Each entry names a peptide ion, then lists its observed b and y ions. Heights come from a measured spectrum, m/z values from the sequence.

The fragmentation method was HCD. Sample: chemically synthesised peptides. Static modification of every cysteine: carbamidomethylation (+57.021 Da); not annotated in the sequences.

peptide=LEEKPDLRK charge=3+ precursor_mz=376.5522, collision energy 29
756.473   5% y6
712.351   2% b6
628.378   100% y5
531.325   7% y4
507.783   44% y8 2+
443.261   19% y7 2+
416.298   56% y3
378.740   25% y6 2+
314.692   14% y5 2+
303.214   3% y2
243.134   9% b2
208.653   9% y3 2+
147.113   2% y1

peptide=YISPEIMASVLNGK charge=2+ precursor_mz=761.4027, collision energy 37
1245.651   18% y12
1158.619   44% y11
1061.566   16% y10
932.523   49% y9
819.439   92% y8
688.399   68% y7
617.362   54% y6
590.282   7% b5
579.813   11% y11 2+
530.330   23% y5
431.261   60% y4
364.187   28% b3
318.177   80% y3
277.155   100% b2
204.134   39% y2
147.113   9% y1

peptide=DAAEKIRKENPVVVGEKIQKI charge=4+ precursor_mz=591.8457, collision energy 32
1155.612   3% b10
1053.089   3% b19 2+
1013.635   23% y9
989.060   5% b18 2+
932.518   5% b17 2+
914.567   33% y8
868.471   15% b16 2+
815.499   54% y7
803.949   13% b15 2+
775.438   21% b14 2+
758.477   8% y6
745.094   28% b20 3+
726.925   31% y13 2+
726.770   23% y19 3+
725.904   95% b13 2+
703.091   18% y18 3+
676.370   100% b12 2+
660.077   18% y17 3+
659.709   8% b18 3+
629.434   15% y5
628.330   15% b6
626.836   15% b11 2+
617.379   5% y16 3+
579.684   3% y15 3+
579.316   10% b16 3+
578.309   49% b10 2+
521.288   8% b9 2+
517.295   5% b14 3+
507.321   8% y9 2+
501.340   21% y4
484.272   18% b13 3+
457.787   31% y8 2+
456.767   5% b8 2+
451.249   51% b12 3+
418.226   26% b11 3+
408.253   21% y7 2+
392.719   3% b7 2+
388.255   15% y3
387.151   10% b4
379.742   3% y6 2+
315.221   10% y5 2+
260.197   41% y2
258.108   31% b3
251.173   3% y4 2+
187.071   90% b2
132.102   44% y1

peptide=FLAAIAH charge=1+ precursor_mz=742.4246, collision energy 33
587.355   7% b6
516.318   19% b5
482.272   11% y5
411.235   13% y4
403.234   79% b4
340.198   24% y3
332.197   86% b3
261.160   53% b2
227.114   100% y2
156.077   75% y1

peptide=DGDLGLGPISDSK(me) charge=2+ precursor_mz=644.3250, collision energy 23
1040.490   3% b11
1000.567   7% y10
887.483   71% y9
838.430   3% b9
830.462   20% y8
717.378   100% y7
660.356   30% y6
628.294   8% b7
571.272   30% b6
500.787   8% y10 2+
458.188   18% b5
450.219   9% y4
401.167   21% b4
288.083   31% b3
248.160   12% y2
173.056   2% b2

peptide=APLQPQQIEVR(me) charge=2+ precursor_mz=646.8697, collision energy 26
1124.642   8% y9
1104.605   1% b10
1011.558   10% y8
1005.536   3% b9
883.500   100% y7
876.494   1% b8
786.447   3% y6
658.388   2% y5
635.351   1% b6
611.351   20% y10 2+
562.825   2% y9 2+
530.330   2% y4
506.283   4% y8 2+
442.253   13% y7 2+
417.246   3% y3
410.240   40% b4
288.203   7% y2
282.181   8% b3
189.135   3% y1
169.097   8% b2

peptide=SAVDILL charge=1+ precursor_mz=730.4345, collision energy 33
599.340   4% b6
486.256   38% b5
373.172   100% b4
258.145   18% b3
245.186   10% y2
159.076   31% b2

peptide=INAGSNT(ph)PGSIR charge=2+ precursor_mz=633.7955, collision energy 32
1153.500   9% y11
1039.457   32% y10
968.420   34% y9
911.398   14% y8
824.366   10% y7
710.323   4% y6
577.253   3% y11 2+
529.309   100% y5
520.232   3% y10 2+
484.714   4% y9 2+
432.257   5% y4
375.235   8% y3
356.193   2% b4
299.171   14% b3
288.203   8% y2
228.134   48% b2
175.119   13% y1

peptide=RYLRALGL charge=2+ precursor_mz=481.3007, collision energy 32
830.500   4% b7
805.493   100% y7
642.430   53% y6
529.346   17% y5
433.256   23% b3
415.753   38% b7 2+
387.243   19% b6 2+
373.245   25% y4
330.701   23% b5 2+
320.172   13% b2
302.207   6% y3
295.182   47% b4 2+
189.123   91% y2
132.102   51% y1

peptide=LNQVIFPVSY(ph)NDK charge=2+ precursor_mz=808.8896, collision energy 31
1261.586   17% y10
1162.518   53% y9
1049.434   75% y8
902.366   100% y7
805.313   6% y6
715.414   3% b6
706.244   27% y5
619.212   6% y4
568.345   6% b5
525.221   2% y8 2+
455.261   33% b4
451.686   3% y7 2+
376.183   4% y3
356.193   54% b3
228.134   66% b2
147.113   1% y1